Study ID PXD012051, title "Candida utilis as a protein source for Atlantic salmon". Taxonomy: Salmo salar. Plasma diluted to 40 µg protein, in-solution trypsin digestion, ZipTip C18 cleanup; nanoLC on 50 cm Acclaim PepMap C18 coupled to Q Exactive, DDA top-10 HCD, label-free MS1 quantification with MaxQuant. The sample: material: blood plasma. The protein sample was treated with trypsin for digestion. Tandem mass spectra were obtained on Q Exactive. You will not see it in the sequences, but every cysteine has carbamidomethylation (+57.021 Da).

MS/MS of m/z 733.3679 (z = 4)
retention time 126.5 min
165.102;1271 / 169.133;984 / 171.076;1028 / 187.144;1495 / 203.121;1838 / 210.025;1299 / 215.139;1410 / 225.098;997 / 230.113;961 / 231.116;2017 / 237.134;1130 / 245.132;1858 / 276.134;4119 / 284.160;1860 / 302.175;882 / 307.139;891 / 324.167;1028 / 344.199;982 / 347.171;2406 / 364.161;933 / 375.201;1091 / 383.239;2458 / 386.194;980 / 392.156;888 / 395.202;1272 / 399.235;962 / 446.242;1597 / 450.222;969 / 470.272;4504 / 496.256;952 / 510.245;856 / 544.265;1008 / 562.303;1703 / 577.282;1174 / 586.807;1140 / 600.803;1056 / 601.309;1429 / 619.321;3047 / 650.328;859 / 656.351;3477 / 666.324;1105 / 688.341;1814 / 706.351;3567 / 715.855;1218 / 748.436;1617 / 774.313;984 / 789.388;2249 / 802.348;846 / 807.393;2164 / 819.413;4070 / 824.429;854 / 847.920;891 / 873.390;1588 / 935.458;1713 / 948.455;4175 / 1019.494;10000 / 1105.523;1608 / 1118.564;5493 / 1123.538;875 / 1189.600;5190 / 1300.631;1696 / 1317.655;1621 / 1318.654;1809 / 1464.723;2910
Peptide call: KVGGGYGSTQSTIMVFQAVAEYWSHVK
Confidence: almost certain
Formula: C133H200N34O39S; Calculated mass: 2929.4433 Da; Precursor mass error: -0.3 ppm; Matched intensity: 78%; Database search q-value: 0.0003; Order not fixed by the main ion series: K1-G5, S11-T12, M14-V15, H25-K27
Assigned peaks: TI-CO internal at 187.144 | MV-CO internal at 203.121 | TI internal at 215.139 | SH internal at 225.098 | TQ internal at 230.113 | MV internal at 231.116 | HV internal at 237.134 | IM internal at 245.132 | FQ internal at 276.134 | SHV internal at 324.167 | IMV internal at 344.199 | FQA internal at 347.171 | VFQ internal at 375.201 | y3 at 383.239 | b5 at 399.235 | VFQA internal at 446.242 | y4 at 470.272 | y8++ at 510.245 | b6 at 562.303 | b7-H2O at 601.309 | b7 at 619.321 | y11-H2O++ at 650.328 | y5 at 656.351 | b8-H2O at 688.341 | b8 at 706.351 | b9-H2O at 789.388 | b9 at 807.393 | y6 at 819.413 | y14++ at 847.920 | b10 at 935.458 | y7 at 948.455 | y8 at 1019.494 | b12-H2O at 1105.523 | y9 at 1118.564 | b12 at 1123.538 | y10 at 1189.600 | y11-NH3 at 1300.631 | y11 at 1317.655 | y11 13C at 1318.654 | y12 at 1464.723